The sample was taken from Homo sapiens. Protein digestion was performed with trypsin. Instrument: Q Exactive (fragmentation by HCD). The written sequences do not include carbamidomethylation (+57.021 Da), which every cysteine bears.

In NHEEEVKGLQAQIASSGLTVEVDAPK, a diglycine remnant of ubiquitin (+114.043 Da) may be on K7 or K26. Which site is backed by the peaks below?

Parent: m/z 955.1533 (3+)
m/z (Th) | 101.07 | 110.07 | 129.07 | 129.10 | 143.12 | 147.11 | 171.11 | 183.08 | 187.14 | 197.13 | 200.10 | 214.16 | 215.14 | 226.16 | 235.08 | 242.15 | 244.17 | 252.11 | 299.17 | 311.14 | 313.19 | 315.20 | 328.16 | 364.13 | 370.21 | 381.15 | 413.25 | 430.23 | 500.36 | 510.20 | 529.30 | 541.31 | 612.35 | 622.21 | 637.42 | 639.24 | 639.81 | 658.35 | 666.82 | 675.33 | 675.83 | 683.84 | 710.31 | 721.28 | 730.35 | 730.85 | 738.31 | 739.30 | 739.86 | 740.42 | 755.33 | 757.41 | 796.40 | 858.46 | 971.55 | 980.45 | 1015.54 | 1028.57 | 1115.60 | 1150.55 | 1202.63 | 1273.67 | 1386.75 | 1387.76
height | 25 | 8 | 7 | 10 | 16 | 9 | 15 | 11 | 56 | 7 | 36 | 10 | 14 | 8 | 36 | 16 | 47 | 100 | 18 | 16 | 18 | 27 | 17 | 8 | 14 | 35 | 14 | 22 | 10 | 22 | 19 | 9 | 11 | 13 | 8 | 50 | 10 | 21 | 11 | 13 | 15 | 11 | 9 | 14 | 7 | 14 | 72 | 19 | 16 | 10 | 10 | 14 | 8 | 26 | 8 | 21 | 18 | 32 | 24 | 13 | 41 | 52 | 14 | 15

The signal assigned to y2 at 244.17, y12 at 1202.63 and y13 at 1273.67 is compatible with K7 and not with K26. Modified at K7: NHEEEVK[+114.0429]GLQAQIASSGLTVEVDAPK.

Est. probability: 99%
Marked peaks: 147.11 y1, 244.17 y2, 315.20 y3, 430.23 y4, 529.30 y5, 658.35 y6, 757.41 y7, 858.46 y8, 971.55 y9, 1028.57 y10, 1115.60 y11, 1202.63 y12, 1273.67 y13, 1386.75 y14, 252.11 b2, 381.15 b3, 510.20 b4, 639.24 b5, 738.31 b6, 980.45 b7, 1150.55 b9, 639.81 b10(2+), 675.33 b11(2+), 129.10 y1-H2O, 226.16 y2-H2O, 235.08 b2-NH3, 364.13 b3-NH3, 622.21 b5-NH3, 721.28 b6-NH3, 666.82 b11-NH3(2+), 730.35 b12-H2O(2+), 730.85 b12-NH3(2+), 710.31 a6, 143.12 int. GL-CO, 171.11 int. GL, 187.14 int. LT-CO, 197.13 int. LT-H2O, 200.10 int. QA, 214.16 int. LQ-CO, 215.14 int. LT, 242.15 int. LQ, 299.17 int. GLQ, 313.19 int. LQA, 328.16 int. QAQ, 370.21 int. GLQA, 413.25 int. K[+114.0429]GL, 541.31 int. K[+114.0429]GLQ, 101.07 immonium Q, 110.07 immonium H, 675.83 b11(2+) iso1, 1387.76 y14 iso1